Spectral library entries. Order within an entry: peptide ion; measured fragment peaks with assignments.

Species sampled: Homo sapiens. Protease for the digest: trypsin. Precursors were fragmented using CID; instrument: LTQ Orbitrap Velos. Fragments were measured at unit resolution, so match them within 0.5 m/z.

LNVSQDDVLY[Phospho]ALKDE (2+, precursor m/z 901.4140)
• 391.2(56.01) (y3)
• 504.3(26.64) (y4)
• 575.4(55.13) (y5)
• 731.6(24.01)
• 736.8(33.84)
• 737.4(30.35)
• 759.3(27.95)
• 803.8(35.23)
• 818.4(100.00) (y6)
• 819.4(48.95) (y6 iso1)
• 820.3(27.32)
• 827.9(73.63)
• 829.2(33.67)
• 830.3(28.39)
• 835.6(26.73)
• 837.8(32.45)
• 853.6(44.68)
• 857.5(28.08)
• 862.3(26.00)
• 864.6(43.19)
• 865.4(82.13)
• 866.3(68.85)
• 867.3(26.51)
• 870.3(23.12)
• 871.5(59.18) (b8)
• 874.8(25.54)
• 931.5(59.77) (y7)
• 932.7(24.00) (y7 iso1)
• 984.6(32.57) (b9)
• 1001.1(27.51)
• 1031.8(30.40)
• 1227.7(36.23) (b10)
• 1228.7(24.94) (b10 iso1)
• 1260.6(35.74) (y10)
• 1298.6(49.95) (b11)
• 1299.7(23.38) (b11 iso1)
• 1371.8(24.41)
• 1411.8(78.22) (b12)
• 1475.7(34.40) (y12)
• 1476.7(25.07) (y12 iso1)
Match confidence: 0.99

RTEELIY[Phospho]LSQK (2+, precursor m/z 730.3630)
• 516.4(21.13) (b4)
• 614.5(16.09)
• 629.5(21.29) (b5)
• 636.5(20.94)
• 642.4(18.20)
• 654.3(17.15)
• 668.4(48.19)
• 669.3(22.47)
• 670.3(17.04)
• 672.4(20.75)
• 676.3(27.44)
• 681.6(48.34)
• 682.5(60.99)
• 685.4(39.01)
• 686.4(33.15)
• 687.4(26.90)
• 689.7(16.88)
• 690.6(42.92)
• 691.6(18.70)
• 692.6(17.93)
• 693.3(40.43)
• 694.3(83.20)
• 695.3(100.00)
• 696.2(27.42)
• 698.2(25.42)
• 699.6(30.42)
• 700.5(17.42)
• 701.4(20.57) (y5-NH3)
• 702.5(23.22)
• 703.4(56.64)
• 704.2(28.71)
• 742.6(33.72) (b6)
• 985.6(22.38) (b7)
• 1098.7(24.99) (b8)
• 1099.5(15.66) (b8 iso1)
• 1167.7(16.43) (b9-H2O)
• 1168.7(16.22)
• 1295.8(15.25)
• 1296.8(22.77) (b10-NH3)
• 1313.7(22.77) (b10)
Match confidence: 0.99

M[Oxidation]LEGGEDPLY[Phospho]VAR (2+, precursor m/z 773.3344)
• 261.1(14.95) (b2)
• 295.2(15.45)
• 345.3(20.96) (y3)
• 390.2(29.00) (b3)
• 569.5(15.30)
• 571.2(19.27) (y4-NH3)
• 588.5(28.10) (y4)
• 628.5(15.88)
• 633.3(21.96) (b6)
• 642.3(17.47)
• 671.8(17.59)
• 685.2(15.48)
• 693.4(16.83)
• 705.8(19.57)
• 707.1(16.67)
• 712.5(21.91)
• 719.2(21.86)
• 723.3(33.96)
• 724.0(17.16)
• 725.5(15.55)
• 728.1(29.42)
• 729.3(57.96)
• 732.6(42.60)
• 736.7(43.87)
• 737.6(94.09)
• 738.3(71.63)
• 739.6(26.27)
• 741.6(81.64)
• 742.5(44.14)
• 745.8(56.30)
• 747.0(29.17)
• 798.4(100.00) (y6)
• 799.4(71.53)
• 913.6(58.79) (y7)
• 914.5(31.64) (y7 iso1)
• 1099.6(29.05) (y9)
• 1156.5(97.31) (y10)
• 1157.5(39.72) (y10 iso1)
• 1158.6(19.90)
• 1285.7(20.97) (y11)
Match confidence: 0.99